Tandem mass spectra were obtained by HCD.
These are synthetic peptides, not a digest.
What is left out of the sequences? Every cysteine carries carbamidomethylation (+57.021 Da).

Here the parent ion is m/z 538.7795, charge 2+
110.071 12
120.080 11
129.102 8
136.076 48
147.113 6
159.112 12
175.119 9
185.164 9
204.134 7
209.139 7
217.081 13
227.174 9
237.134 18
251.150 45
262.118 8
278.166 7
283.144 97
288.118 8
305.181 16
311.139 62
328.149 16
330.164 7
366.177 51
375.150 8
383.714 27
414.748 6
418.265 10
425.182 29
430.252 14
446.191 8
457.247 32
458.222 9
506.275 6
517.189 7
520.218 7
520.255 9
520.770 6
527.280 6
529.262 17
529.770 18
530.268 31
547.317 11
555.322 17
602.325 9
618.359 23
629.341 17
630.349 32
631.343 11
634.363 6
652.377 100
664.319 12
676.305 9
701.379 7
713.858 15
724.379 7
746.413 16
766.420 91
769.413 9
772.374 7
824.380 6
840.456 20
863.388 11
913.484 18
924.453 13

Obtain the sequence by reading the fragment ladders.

With m/z 538.7795 and charge 2+, the precursor has a neutral mass of 1075.544 Da.

The y series goes from the C-terminus, and its starting value is water plus a proton (19.018):
y1 147.113: +128.095 = K
y2 204.134: +57.021 = G
y3 305.181: +101.047 = T
y4 418.265: +113.084 = L/I
y5 555.322: +137.057 = H
y6 652.377: +97.055 = P
y7 766.420: +114.043 = N
y8 913.484: +147.064 = F
Beyond the last y ion, up to the whole peptide (MH+): 163.07 = Y

The b series is read from the N-terminus and starts from a proton (1.007):
b2 311.139: +310.132 = perhaps F + Y (order unknown)
b3 425.182: +114.043 = N
b? 772.374: +347.192 = an open gap
Subtracting water and the last b ion from MH+: 286.17 = an open gap

Answer: the peptide is YFNPHLTGK, with calculated mass 1075.545 Da. Caveat: nothing in these steps tells L from I.

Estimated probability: 99%
Peaks accounted for:
y6: 652.377
a2: 283.144
y7: 766.420
b2: 311.139
imm Y: 136.076
internal-HL: 251.150
y8 2+: 457.247
precursor-NH3 2+: 530.268
b3: 425.182
y7 2+: 383.714
y8: 913.484
precursor-H2O 2+: 529.770
y5: 555.322
y3: 305.181
imm H: 110.071
imm F: 120.080
y4: 418.265
y1-H2O: 129.102
internal-FN: 262.118
b6: 772.374
y5 2+: 278.166
y2: 204.134
y6-H2O: 634.363
y1: 147.113
internal-PHLTG: 506.275